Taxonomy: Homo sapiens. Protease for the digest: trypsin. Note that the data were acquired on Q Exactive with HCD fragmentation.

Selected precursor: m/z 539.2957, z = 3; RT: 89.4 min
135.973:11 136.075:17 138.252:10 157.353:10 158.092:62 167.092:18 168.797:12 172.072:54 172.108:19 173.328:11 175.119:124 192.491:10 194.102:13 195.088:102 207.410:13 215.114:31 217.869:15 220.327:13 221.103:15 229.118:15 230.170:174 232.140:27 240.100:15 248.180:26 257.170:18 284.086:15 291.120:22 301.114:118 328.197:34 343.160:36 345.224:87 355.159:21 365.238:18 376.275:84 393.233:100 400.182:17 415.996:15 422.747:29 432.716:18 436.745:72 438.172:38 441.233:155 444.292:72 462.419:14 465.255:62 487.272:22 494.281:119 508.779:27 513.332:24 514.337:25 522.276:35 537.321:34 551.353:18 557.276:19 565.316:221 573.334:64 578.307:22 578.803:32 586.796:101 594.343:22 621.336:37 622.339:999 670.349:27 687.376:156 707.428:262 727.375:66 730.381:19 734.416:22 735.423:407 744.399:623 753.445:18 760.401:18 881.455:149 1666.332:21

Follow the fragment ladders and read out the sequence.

With a charge of 3+, the precursor at m/z 539.2957 amounts to 1614.865 Da as a neutral molecule.

Beginning at water plus a proton (19.018), read the y ions from the C-terminus:
y1 175.119: +156.101 = R
y2 232.140: +57.021 = G
y3 345.224: +113.084 = L/I
y4 444.292: +99.068 = V
y5 573.334: +129.042 = E
y6 687.376: +114.042 = N
y7 744.399: +57.023 = G
y8 881.455: +137.056 = H
Mass difference, last y ion to MH+: 734.42 = a gap that this step does not resolve

b-ion series, N-terminus onward, starting at 1.007 (a proton):
b1 393.233: +392.226 = Y with the terminal +229.16
b2 494.281: +101.048 = T
b3 565.316: +71.035 = A
b4 622.339: +57.023 = G
b5 735.423: +113.084 = L/I

The peptide assignment is [TMT6plex]-YTAGIHGNEVLGR, for which the calculated mass is 1614.868 Da. These steps cannot tell L from I.

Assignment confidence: near certain
Annotated peaks: 136.075 [immonium Y] | 158.092 [y(1)-NH3] | 167.092 [int. HG-CO] | 172.072 [int. GN] | 175.119 [y(1)] | 195.088 [int. HG] | 215.114 [y(2)-NH3] | 229.118 [int. EV] | 230.170 [whole tag] | 232.140 [y(2)] | 301.114 [int. GNE] | 328.197 [y(3)-NH3] | 343.160 [int. NEV] | 345.224 [y(3)] | 365.238 [a(1)] | 393.233 [b(1)] | 400.182 [int. GNEV] | 432.716 [y(8)-NH3 2+] | 436.745 [b(6) 2+] | 438.172 [int. HGNE] | 441.233 [y(8) 2+] | 444.292 [y(4)] | 465.255 [b(7) 2+] | 494.281 [b(2)] | 522.276 [b(8) 2+] | 537.321 [a(3)] | 565.316 [b(3)] | 573.334 [y(5)] | 586.796 [b(9) 2+] | 594.343 [a(4)] | 622.339 [b(4)] | 670.349 [y(6)-NH3] | 687.376 [y(6)] | 707.428 [a(5)] | 727.375 [y(7)-NH3] | 735.423 [b(5)] | 744.399 [y(7)] | 881.455 [y(8)]